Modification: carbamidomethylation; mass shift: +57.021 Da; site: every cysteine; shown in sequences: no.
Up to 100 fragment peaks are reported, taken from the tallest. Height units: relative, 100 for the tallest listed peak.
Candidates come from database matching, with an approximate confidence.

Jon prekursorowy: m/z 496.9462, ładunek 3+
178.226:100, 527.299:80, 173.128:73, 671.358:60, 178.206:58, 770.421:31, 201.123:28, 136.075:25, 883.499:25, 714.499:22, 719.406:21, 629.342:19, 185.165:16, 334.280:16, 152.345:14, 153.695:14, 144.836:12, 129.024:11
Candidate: SLYK[GG]LVGSPPWK
Certainty: 0.90
Calculated mass: 1487.8136 Da | Mass error: +2.1 ppm | Intensity explained: 55% | Bond coverage: 5 of 11 | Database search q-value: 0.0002 | Protein match: RPA-interacting protein (RPAIN, Q86UA6) | Precursor neutral mass: 1487.817 Da
Annotation: 136.08 = Imm-Y, 173.13 = a2, 201.12 = b2, 527.30 = y4, 671.36 = y6, 719.41 = b5, 770.42 = y7, 883.50 = y8

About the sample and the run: The analysed material came from Homo sapiens. Sample details: strain: HEK293T; material: cells; genotype: mysterin ATPase mutant (K2426A/K2775A) overexpression; extract: K-ε-GG ubiquitin remnant peptide enrichment. Enzymatic digestion was performed using trypsin. Spectra were recorded on Orbitrap Fusion Lumos using HCD fragmentation.